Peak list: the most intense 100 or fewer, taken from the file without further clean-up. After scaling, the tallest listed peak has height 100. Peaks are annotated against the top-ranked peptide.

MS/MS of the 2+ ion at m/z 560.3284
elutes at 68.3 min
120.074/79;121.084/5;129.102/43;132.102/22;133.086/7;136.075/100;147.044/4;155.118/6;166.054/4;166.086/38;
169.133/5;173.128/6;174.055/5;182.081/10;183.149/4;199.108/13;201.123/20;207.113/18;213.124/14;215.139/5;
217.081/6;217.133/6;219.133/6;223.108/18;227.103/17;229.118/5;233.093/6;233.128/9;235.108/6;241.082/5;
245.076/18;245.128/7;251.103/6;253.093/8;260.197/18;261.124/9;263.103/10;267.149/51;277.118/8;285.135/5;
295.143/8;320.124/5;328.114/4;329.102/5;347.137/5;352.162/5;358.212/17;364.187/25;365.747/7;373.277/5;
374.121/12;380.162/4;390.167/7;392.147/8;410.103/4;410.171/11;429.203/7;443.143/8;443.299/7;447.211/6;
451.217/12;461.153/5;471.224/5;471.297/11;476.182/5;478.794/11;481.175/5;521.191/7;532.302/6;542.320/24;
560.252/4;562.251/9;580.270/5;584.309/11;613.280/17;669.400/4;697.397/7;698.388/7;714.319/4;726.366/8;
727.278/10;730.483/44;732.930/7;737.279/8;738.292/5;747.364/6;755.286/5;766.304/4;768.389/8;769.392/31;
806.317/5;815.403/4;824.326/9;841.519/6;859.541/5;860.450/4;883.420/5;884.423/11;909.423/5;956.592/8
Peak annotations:
- 132.102: y1
- 136.075: Imm-Y
- 233.128: a2
- 260.197: y2
- 261.124: b2
- 358.212: int PFL
- 365.747: y6^2+
- 373.277: y3
- 390.167: b3
- 471.224: int PEPF
- 471.297: int PFLI
- 478.794: y8^2+
- 584.309: int PEPFL
- 730.483: y6
- 747.364: b6
- 841.519: y7-H2O
- 859.541: y7
- 860.450: b7
- 956.592: y8
Best match: YPEPFLIKL [0.99]
Calculated monoisotopic mass: 1118.6376 Da
Bond coverage: 6 of 8
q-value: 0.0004
Source protein: U2 snRNP-associated SURP motif-containing protein (U2SURP, O15042)
Taxon: Homo sapiens
Precursor neutral mass: 1118.642 Da
Residues the ladder does not order: P4-L6

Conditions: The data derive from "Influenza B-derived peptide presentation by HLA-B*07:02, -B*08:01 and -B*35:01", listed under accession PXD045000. The biological material was derived from Homo sapiens. Sample details: strain: C1R.B*35:01; material: B-lymphoblastoid cells; genotype: transfected with HLA-B*35:01; treatment: uninfected; extract: HLA class I peptides immunopurified with W6/32 antibody; fraction: pool 4. Protease: none. Acquisition was done on Q Exactive.